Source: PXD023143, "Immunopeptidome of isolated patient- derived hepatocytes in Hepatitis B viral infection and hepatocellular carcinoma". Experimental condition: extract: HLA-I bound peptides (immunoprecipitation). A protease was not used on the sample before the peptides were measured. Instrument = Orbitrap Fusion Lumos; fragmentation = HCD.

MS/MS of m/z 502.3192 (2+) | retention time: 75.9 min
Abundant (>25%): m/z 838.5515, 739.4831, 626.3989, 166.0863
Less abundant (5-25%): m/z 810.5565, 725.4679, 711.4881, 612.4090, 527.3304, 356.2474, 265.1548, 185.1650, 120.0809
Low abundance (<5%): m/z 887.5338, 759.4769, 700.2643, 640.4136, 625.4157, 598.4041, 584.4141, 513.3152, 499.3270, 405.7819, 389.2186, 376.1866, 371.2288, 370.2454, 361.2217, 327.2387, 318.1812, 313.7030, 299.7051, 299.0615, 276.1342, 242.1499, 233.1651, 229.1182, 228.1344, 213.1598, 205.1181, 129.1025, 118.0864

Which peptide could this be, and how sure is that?
1) ISRAVVLVF: fairly confident

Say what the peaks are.
120.0809,immonium F
166.0863,y1
185.1650,internal VL-CO
213.1598,internal VL
265.1548,y2
313.7030,b6^2
370.2454,b7^2
527.3304,b5
598.4041,a6
626.3989,b6
711.4881,a7
739.4831,b7
810.5565,a8
838.5515,b8
Probable co-eluting peptide: KIGSIIFQV, charge 2, m/z 502.81; its peaks: y1 118.0864, b5 499.3270, b6 612.4090, b7 759.4769, b8 887.5338